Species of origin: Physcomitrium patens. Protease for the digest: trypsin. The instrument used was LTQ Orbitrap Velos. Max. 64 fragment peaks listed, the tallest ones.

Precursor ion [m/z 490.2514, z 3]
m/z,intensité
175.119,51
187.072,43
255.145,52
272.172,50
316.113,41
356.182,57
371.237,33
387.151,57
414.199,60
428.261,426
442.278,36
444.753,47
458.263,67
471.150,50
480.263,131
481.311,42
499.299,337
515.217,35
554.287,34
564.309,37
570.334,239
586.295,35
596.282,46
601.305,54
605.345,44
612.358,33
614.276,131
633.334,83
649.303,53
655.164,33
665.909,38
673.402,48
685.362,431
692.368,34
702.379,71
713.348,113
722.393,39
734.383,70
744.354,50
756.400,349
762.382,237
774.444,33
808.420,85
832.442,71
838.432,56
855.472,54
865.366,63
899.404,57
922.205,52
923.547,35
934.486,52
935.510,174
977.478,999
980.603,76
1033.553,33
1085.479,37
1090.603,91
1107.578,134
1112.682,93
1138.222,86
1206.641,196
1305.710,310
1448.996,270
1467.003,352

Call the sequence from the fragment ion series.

The uncharged mass of the precursor at m/z 490.2514 (3+) is 1467.732 Da.

y series, reading in from the C-terminus, initial value water plus a proton (19.018):
y1 175.119: +156.101 = R
y2 272.172: +97.053 = P
y3 371.237: +99.065 = V
y4 428.261: +57.024 = G
y5 499.299: +71.038 = A
y6 570.334: +71.035 = A
y7 685.362: +115.028 = D
y8 756.400: +71.038 = A
y9 855.472: +99.072 = V
The whole peptide (MH+) lies 613.27 above the last y ion, matching an unread stretch

b series, N-terminal residue first, counted from a proton (1.007):
b? 187.072: +186.065 = a gap consistent with W, or A + D, or E + G
b? 316.113: +129.041 = E
b? 387.151: +71.038 = A
b? 614.276: +227.125 = a gap consistent with A + R, or L/I + N, or Q + V
b? 713.348: +99.072 = V
b? 899.404: +186.056 = a gap consistent with A + D, or E + G

So far the sequence reads [186.065]EA[227.125]VADAAGVPR, with masses in place of the unread parts.

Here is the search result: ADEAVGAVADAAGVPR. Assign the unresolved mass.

186.065 = AD (calculated 186.064)
227.125 = VGA (calculated 227.127)
Its calculated mass is 1467.732 Da, and the precursor gives 1467.732.

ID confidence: 99%
Peak identities: y1 (175.119), b2 (187.072), y2-NH3 (255.145), y2 (272.172), b3 (316.113), y3 (371.237), b4 (387.151), y4 (428.261), y5 (499.299), y6 (570.334), b7 (614.276), y14-NH3++ (633.334), y7 (685.362), b8 (713.348), y8 (756.400), y9-NH3 (838.432), y9 (855.472), b10 (899.404)